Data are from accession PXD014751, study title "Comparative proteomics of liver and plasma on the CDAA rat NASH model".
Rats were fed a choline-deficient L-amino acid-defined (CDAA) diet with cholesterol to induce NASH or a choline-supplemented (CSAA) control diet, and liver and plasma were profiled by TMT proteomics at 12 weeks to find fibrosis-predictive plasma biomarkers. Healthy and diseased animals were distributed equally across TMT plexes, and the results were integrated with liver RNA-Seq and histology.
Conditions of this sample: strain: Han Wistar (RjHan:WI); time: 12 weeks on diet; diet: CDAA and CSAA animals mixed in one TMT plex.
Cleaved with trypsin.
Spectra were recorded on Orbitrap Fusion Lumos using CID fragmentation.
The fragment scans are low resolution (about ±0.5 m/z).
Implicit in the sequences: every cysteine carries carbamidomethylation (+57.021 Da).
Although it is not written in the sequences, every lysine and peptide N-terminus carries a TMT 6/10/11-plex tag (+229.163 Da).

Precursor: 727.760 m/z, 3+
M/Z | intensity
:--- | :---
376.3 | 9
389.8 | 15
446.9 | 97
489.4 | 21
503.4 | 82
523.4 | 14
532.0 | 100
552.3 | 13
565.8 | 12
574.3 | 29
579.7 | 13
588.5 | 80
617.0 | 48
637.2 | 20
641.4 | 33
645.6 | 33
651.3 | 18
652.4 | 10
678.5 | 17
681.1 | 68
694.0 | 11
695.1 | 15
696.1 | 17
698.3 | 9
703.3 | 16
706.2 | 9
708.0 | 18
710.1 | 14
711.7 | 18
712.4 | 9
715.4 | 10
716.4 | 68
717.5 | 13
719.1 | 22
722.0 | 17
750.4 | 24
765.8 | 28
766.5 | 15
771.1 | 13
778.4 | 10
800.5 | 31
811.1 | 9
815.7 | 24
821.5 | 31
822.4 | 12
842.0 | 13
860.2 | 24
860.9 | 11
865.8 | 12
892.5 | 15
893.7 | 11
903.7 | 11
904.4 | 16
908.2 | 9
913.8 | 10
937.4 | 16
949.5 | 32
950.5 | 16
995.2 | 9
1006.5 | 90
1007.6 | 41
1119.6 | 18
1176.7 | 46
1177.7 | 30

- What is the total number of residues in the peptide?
  Its length is 19 residues.

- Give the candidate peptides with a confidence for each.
  VALQHNLGLGGAAVVTLYR
Confidence in the match: firm, 99%

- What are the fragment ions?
  389.8: b(5) 2+; 446.9: b(6) 2+ or y(8) 2+; 503.4: b(7) 2+; 532.0: b(8) 2+; 552.3: y(4); 588.5: b(9) 2+; 617.0: b(10) 2+; 641.4: b(4); 645.6: y(13) 2+ or b(11) 2+; 651.3: y(5); 652.4: y(5) iso1; 681.1: b(12) 2+; 716.4: b(13) 2+; 722.0: precursor-H2O 3+; 750.4: y(6); 771.1: y(15) 2+; 778.4: b(5); 815.7: b(15) 2+; 821.5: y(7); 822.4: y(7) iso1; 892.5: y(8) or b(6); 949.5: y(9); 950.5: y(9) iso1; 995.2: b(18)-H2O 2+; 1006.5: y(10); 1007.6: y(10) iso1; 1119.6: y(11); 1176.7: y(12); 1177.7: y(12) iso1